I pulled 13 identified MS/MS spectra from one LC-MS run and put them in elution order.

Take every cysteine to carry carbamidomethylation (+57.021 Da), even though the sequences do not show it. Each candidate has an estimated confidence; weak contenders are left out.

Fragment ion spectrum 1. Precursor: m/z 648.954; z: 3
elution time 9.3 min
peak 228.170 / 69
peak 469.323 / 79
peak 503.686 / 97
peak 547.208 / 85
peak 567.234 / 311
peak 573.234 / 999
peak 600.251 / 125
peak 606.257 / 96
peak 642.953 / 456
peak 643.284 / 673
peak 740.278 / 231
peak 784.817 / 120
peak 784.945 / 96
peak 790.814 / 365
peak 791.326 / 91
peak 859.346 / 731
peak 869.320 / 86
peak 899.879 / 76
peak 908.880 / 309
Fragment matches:
  740.278 y6
  869.320 y7
  503.686 y8 2+
  547.208 y9 2+
  790.814 y13 2+
  859.346 y14 2+
  573.234 y14 3+
  908.880 y15 2+
  606.257 y15 3+
  228.170 b2
  899.879 b15 2+
  642.953 parent-H2O 3+
  643.284 parent-NH3 3+
Shortlist:
  KVHTEEKSHECSECGK, probability 0.99
Modifications: only the fixed ones
Source protein: RB-associated KRAB zinc finger protein (RBAK, Q9NYW8)
Protein positions: 477-492
Species: Homo sapiens
Precursor neutral mass: 1943.840 Da

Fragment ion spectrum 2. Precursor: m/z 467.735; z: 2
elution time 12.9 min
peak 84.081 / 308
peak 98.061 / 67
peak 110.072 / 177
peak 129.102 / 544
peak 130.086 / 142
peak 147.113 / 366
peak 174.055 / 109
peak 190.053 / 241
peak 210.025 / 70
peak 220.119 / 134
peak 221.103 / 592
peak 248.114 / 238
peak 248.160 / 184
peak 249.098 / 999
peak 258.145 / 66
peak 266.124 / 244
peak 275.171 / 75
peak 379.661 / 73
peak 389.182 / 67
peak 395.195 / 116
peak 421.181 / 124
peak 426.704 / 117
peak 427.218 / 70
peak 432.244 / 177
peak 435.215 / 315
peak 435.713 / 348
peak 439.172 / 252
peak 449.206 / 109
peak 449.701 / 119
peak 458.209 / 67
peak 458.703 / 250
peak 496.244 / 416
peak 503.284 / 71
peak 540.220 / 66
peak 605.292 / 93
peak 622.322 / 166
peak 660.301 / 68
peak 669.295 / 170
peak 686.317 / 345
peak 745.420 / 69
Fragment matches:
  147.113 y1
  275.171 y2
  503.284 y4
  745.420 y6
  190.053 b1
  660.301 b5
  129.102 y1-H2O
  130.086 y1-NH3
  258.145 y2-NH3
  84.081 K-NH3 immonium
Shortlist:
  (ac)-M(ox)NKVEQK, probability 0.90
Modifications: acetylation on the N-terminus and oxidation on M1
Source protein: Zinc finger protein 33A (ZNF33A, Q06730)
Protein positions: 1-7
Species: Homo sapiens
Precursor neutral mass: 933.455 Da

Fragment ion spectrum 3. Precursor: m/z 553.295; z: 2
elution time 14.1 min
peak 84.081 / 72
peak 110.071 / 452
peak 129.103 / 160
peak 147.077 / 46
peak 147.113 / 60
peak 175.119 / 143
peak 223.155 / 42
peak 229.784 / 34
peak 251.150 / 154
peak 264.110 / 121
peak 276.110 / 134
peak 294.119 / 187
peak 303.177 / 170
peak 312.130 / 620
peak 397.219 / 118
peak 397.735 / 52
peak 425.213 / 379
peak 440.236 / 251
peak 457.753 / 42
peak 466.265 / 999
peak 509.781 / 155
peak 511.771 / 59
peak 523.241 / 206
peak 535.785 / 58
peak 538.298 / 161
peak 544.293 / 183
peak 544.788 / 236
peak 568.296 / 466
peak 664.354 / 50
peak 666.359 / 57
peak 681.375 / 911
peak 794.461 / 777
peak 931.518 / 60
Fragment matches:
  175.119 y1
  303.177 y2
  440.236 y3
  568.296 y4
  681.375 y5
  794.461 y6
  397.735 y6 2+
  931.518 y7
  466.265 y7 2+
  509.781 y8 2+
  312.130 b3
  425.213 b4
  538.298 b5
  666.359 b6
  664.354 y5-NH3
  457.753 y7-NH3 2+
  294.119 b3-H2O
  147.077 a2
  397.219 a4
  544.293 parent-H2O 2+
  544.788 parent-NH3 2+
  223.155 internal-HL-CO
  251.150 internal-HL
  110.071 H immonium
Shortlist:
  SSHLLQHQR, probability 0.90
  SSHLIQHQR, probability 0.10
Modifications: none
Precursor neutral mass: 1104.575 Da

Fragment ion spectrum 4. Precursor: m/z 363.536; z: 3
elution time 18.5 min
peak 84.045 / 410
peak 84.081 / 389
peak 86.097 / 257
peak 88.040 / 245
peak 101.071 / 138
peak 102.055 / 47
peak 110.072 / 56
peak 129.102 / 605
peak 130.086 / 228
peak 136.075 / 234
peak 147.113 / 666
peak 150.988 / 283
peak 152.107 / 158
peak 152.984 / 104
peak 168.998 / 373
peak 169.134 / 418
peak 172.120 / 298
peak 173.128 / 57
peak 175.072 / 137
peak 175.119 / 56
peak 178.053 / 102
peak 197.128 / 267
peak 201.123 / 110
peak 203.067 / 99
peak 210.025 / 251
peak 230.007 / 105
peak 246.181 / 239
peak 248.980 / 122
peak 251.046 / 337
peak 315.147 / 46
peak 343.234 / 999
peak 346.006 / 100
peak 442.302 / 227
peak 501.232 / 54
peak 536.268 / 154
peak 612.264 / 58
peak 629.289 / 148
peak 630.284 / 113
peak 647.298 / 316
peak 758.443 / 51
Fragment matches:
  147.113 y1
  246.181 y2
  343.234 y3
  172.120 y3 2+
  442.302 y4
  758.443 y7
  203.067 b2
  647.298 b6
  129.102 y1-H2O
  130.086 y1-NH3
  501.232 b5-H2O
  629.289 b6-H2O
  315.147 b6-H2O 2+
  88.040 a1
  175.072 a2
  169.134 internal-VP-CO
  197.128 internal-VP
  84.045 Q-NH3 immonium
  84.081 K-NH3 immonium
  101.071 Q immonium
Shortlist:
  DSKTSQVPVK, probability 0.99
Modifications: none
Source protein: BTB/POZ domain-containing protein KCTD5 (KCTD5, Q9NXV2)
Protein positions: 146-155
Species: Homo sapiens
Precursor neutral mass: 1087.586 Da

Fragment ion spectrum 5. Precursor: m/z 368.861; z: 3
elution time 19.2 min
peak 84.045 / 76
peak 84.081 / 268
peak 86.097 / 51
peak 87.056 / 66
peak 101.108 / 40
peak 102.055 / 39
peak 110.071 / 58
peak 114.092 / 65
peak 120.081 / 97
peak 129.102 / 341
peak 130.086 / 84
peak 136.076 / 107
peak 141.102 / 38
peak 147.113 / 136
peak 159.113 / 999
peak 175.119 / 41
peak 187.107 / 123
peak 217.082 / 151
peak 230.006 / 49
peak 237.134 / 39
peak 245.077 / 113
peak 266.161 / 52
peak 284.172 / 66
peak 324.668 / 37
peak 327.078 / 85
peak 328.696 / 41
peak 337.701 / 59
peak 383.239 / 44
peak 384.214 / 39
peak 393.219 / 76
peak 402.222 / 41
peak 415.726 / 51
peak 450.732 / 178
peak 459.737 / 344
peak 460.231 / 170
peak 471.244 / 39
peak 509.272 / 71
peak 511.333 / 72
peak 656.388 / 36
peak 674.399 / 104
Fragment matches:
  147.113 y1
  284.172 y2
  383.239 y3
  511.333 y4
  674.399 y5
  337.701 y5 2+
  402.222 y6 2+
  459.737 y7 2+
  509.272 y8 2+
  187.107 b2
  129.102 y1-H2O
  130.086 y1-NH3
  266.161 y2-H2O
  393.219 y6-H2O 2+
  450.732 y7-H2O 2+
  159.113 a2
  217.082 internal-DE-CO
  237.134 internal-VH
  245.077 internal-DE
  84.045 E-H2O immonium
  84.081 K-NH3 immonium
  101.108 K immonium
  102.055 E immonium
  110.071 H immonium
  136.076 Y immonium
Shortlist:
  SVDEYKVHK, probability 0.99
Modifications: none
Precursor neutral mass: 1103.561 Da

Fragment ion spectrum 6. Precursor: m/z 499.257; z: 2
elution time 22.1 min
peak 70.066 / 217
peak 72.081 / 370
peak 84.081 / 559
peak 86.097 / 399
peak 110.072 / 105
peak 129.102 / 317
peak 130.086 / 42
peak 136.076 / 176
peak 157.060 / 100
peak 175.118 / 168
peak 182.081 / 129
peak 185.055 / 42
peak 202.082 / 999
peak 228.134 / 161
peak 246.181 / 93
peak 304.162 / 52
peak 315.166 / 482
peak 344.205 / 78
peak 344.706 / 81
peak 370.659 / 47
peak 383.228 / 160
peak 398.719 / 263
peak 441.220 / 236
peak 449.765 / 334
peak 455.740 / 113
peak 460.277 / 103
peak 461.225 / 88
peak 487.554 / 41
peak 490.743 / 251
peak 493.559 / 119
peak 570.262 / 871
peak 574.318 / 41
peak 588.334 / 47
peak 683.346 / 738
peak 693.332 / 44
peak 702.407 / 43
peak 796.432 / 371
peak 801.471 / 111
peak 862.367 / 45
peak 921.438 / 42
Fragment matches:
  175.118 y1
  304.162 y2
  441.220 y3
  570.262 y4
  683.346 y5
  796.432 y6
  398.719 y6 2+
  455.740 y7 2+
  202.082 b2
  315.166 b3
  185.055 b2-NH3
  490.743 parent-NH3 2+
  228.134 internal-NL
  86.097 L/I immonium
  110.072 H immonium
Shortlist:
  SNLIEHER, probability 0.99
Modifications: none
Source protein: Zinc finger protein 568 (ZNF568, Q3ZCX4)
Protein positions: 319-326
Species: Homo sapiens
Precursor neutral mass: 996.499 Da

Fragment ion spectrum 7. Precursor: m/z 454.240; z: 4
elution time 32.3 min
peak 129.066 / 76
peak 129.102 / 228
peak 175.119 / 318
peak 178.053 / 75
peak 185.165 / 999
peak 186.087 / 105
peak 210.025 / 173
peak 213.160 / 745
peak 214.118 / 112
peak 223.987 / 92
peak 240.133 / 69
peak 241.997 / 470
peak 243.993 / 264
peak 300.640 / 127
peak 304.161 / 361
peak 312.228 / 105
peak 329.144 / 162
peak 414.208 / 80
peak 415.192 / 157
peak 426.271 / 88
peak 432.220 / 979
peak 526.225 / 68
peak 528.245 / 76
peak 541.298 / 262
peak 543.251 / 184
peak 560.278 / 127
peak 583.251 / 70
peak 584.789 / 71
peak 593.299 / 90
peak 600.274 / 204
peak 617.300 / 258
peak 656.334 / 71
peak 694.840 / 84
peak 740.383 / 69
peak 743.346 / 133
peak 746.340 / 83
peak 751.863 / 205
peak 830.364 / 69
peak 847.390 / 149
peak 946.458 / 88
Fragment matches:
  175.119 y1
  304.161 y2
  432.220 y3
  560.278 y4
  617.300 y5
  746.340 y6
  847.390 y7
  946.458 y8
  694.840 y12 2+
  751.863 y13 2+
  213.160 b2
  312.228 b3
  426.271 b4
  541.298 b5
  414.208 y3-H2O
  415.192 y3-NH3
  543.251 y4-NH3
  600.274 y5-NH3
  300.640 y5-NH3 2+
  830.364 y7-NH3
  593.299 y10-NH3 2+
  743.346 y13-NH3 2+
  185.165 a2
  186.087 internal-GQ
  214.118 internal-VN
  329.144 internal-VND
Shortlist:
  VLVNDAQKVTEGQQER, probability 0.99
Modifications: none
Source protein: Transcription intermediary factor 1-beta (TRIM28, Q13263)
Protein positions: 312-327
Species: Homo sapiens
Precursor neutral mass: 1812.931 Da

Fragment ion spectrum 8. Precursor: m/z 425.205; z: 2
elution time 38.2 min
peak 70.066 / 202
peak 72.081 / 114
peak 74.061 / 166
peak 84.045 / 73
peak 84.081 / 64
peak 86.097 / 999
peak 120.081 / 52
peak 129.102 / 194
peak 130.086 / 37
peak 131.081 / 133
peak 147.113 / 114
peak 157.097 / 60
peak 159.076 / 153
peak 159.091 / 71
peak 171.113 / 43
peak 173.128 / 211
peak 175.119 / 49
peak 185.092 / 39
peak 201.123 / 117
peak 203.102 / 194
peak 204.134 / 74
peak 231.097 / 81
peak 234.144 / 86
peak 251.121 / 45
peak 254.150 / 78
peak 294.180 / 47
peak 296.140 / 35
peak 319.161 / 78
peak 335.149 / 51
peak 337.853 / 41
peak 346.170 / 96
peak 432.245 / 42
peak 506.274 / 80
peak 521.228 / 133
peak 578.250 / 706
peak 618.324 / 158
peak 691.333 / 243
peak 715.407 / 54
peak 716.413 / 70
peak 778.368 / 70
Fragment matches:
  175.119 y1
  335.149 y2
  521.228 y3
  578.250 y4
  691.333 y5
  346.170 y5 2+
  778.368 y6
  159.076 b2
  254.150 b3-H2O
  131.081 a2
  171.113 internal-LG
  173.128 internal-SL-CO
  201.123 internal-SL
  86.097 L/I immonium
  159.091 W immonium
Shortlist:
  ASLGWCR, probability 0.99
Modifications: only the fixed ones
Source protein: Pogo transposable element with KRAB domain (POGK, Q9P215)
Protein positions: 305-311
Species: Homo sapiens
Precursor neutral mass: 848.395 Da

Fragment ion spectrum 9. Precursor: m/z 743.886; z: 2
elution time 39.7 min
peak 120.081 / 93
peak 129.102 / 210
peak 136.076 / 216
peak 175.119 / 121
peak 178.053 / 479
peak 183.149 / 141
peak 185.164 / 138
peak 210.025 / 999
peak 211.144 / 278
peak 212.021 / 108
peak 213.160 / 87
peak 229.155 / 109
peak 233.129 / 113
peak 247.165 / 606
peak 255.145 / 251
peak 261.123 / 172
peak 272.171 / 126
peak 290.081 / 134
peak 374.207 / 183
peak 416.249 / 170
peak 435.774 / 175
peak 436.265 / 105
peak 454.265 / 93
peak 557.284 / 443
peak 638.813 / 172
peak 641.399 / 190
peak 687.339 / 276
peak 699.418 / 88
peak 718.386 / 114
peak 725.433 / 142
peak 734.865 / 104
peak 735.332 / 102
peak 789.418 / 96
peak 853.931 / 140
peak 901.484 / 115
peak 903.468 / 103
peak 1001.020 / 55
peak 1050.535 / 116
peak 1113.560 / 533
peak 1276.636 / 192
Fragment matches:
  416.249 y4
  641.399 y6
  901.484 y8
  1113.560 y10
  557.284 y10 2+
  1276.636 y11
  638.813 y11 2+
  687.339 y12 2+
  211.144 b2
  374.207 b3
  129.102 y1-H2O
  183.149 a2
  136.076 Y immonium
Shortlist:
  IPYPDMEPKPATK, probability 0.99
Modifications: none
Source protein: Zinc finger protein 624 (ZNF624, Q9P2J8)
Protein positions: 122-134
Species: Homo sapiens
Precursor neutral mass: 1485.757 Da

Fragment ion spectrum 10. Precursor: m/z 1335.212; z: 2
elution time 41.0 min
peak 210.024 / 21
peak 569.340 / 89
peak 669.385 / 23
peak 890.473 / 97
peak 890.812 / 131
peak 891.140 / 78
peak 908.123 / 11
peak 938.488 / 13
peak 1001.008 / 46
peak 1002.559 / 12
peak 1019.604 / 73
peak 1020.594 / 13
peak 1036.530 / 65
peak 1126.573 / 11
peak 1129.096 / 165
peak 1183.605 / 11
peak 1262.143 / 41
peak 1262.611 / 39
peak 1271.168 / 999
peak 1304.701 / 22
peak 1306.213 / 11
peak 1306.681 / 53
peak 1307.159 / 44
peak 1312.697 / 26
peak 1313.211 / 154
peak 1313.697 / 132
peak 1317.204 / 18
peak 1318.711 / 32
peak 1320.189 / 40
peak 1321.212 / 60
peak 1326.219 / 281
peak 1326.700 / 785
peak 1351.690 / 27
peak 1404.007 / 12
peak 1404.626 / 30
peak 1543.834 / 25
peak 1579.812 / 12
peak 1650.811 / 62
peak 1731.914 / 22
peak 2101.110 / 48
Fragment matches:
  669.385 y7
  1019.604 y10
  1318.711 y13
  1543.834 y16
  1731.914 y18
  2101.110 y22
  1129.096 y23 2+
  569.340 b5
  938.488 b9
  1126.573 b11
  1183.605 b12
  1351.690 b14
  1579.812 b16
  1650.811 b17
  1001.008 b20 2+
  1036.530 b21 2+
  1262.143 b26 2+
  1002.559 y10-NH3
  1326.219 parent-H2O 2+
  1326.700 parent-NH3 2+
Shortlist:
  IVAERPGTNSTGPAPMAPPRAPGPLSK, probability 0.90
Modifications: none
Source protein: Transcription intermediary factor 1-beta (TRIM28, Q13263)
Protein positions: 408-434
Species: Homo sapiens
Precursor neutral mass: 2668.409 Da

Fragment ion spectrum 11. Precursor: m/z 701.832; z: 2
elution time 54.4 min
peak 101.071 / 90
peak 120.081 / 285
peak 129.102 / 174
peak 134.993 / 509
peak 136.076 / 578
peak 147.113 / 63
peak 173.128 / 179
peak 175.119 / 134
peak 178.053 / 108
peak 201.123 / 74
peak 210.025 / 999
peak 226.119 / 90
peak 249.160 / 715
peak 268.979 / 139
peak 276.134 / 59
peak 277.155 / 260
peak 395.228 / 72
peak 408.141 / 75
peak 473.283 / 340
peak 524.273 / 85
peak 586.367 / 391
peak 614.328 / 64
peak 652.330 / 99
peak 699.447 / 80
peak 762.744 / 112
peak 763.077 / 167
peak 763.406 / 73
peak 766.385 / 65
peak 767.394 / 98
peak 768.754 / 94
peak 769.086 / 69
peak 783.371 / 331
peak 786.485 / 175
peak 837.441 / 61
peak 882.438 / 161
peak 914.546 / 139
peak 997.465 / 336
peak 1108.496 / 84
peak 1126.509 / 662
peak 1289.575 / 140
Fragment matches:
  147.113 y1
  395.228 y3
  524.273 y4
  652.330 y5
  783.371 y6
  882.438 y7
  997.465 y8
  1126.509 y9
  1289.575 y10
  277.155 b2
  129.102 y1-H2O
  1108.496 y9-H2O
  249.160 a2
  408.141 internal-YED
  101.071 Q immonium
  120.081 F immonium
  136.076 Y immonium
Shortlist:
  LYEDVMQETFK, probability 0.99
Modifications: none
Source protein: Zinc finger protein 14 (ZNF14, P17017)
Protein positions: 28-38
Species: Homo sapiens
Precursor neutral mass: 1401.649 Da

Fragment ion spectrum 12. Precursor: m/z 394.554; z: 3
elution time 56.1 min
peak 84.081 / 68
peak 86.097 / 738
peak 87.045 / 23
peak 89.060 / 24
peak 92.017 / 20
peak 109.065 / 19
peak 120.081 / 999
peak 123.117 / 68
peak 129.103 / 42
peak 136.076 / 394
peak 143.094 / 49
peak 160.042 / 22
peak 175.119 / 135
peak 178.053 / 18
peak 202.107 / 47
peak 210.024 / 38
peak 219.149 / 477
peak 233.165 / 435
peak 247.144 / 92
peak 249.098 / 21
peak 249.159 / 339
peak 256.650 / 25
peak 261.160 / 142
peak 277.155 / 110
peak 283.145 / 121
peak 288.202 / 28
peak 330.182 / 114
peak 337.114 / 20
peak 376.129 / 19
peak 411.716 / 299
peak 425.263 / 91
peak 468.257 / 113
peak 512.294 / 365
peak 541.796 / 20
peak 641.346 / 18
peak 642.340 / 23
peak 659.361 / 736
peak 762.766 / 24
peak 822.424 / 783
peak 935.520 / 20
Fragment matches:
  175.119 y1
  288.202 y2
  425.263 y3
  512.294 y4
  256.650 y4 2+
  659.361 y5
  330.182 y5 2+
  822.424 y6
  411.716 y6 2+
  468.257 y7 2+
  541.796 y8 2+
  247.144 b2
  641.346 y5-H2O
  642.340 y5-NH3
  219.149 a2
  233.165 internal-FI-CO
  249.159 internal-IY-CO
  261.160 internal-FI
  277.155 internal-IY
  86.097 L/I immonium
  120.081 F immonium
  136.076 Y immonium
Shortlist:
  VFIYFSHLR, probability 0.99
Modifications: none
Source protein: Zinc finger protein 490 (ZNF490, Q9ULM2)
Protein positions: 454-462
Species: Homo sapiens
Precursor neutral mass: 1180.640 Da

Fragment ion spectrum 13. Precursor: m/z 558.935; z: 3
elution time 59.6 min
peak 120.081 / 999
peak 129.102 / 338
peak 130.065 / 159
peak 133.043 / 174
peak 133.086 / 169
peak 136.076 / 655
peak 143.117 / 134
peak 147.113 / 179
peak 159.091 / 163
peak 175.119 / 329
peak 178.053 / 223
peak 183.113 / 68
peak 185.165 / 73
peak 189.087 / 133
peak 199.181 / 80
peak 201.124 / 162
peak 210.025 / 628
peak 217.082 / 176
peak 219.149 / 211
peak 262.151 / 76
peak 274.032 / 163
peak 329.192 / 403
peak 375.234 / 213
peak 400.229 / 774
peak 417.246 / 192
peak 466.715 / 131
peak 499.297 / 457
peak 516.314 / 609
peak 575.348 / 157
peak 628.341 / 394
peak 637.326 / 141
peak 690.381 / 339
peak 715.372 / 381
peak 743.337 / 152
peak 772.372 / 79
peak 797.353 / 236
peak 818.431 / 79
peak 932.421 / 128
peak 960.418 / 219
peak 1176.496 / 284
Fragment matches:
  175.119 y1
  329.192 y3
  400.229 y4
  499.297 y5
  628.341 y6
  715.372 y7
  637.326 b4
  797.353 b5
  960.418 b6
  1176.496 b8
  932.421 a6
  189.087 internal-SE-CO
  217.082 internal-SE
  120.081 F immonium
  133.043 C(cam) immonium
  136.076 Y immonium
  159.091 W immonium
Shortlist:
  FRWFCYSEVAGPR, probability 0.99
Modifications: only the fixed ones
Source protein: Zinc finger protein 483 (ZNF483, Q8TF39)
Protein positions: 55-67
Species: Homo sapiens
Precursor neutral mass: 1673.783 Da

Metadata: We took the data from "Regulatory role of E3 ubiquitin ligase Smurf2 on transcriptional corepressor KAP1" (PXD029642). Sample organism: Homo sapiens. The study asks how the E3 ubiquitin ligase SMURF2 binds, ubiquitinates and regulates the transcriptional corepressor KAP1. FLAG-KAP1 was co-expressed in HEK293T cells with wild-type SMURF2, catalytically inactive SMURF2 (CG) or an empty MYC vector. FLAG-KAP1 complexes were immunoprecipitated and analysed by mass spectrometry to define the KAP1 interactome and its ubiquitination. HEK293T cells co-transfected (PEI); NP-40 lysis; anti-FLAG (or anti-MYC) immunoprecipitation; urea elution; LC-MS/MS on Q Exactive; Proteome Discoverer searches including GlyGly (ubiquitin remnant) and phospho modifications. Recorded for this sample: strain: HEK293T; material: cells; genotype: FLAG-KAP1 overexpression. Digestion protease: trypsin. Fragmentation was carried out by HCD, with Q Exactive as the instrument.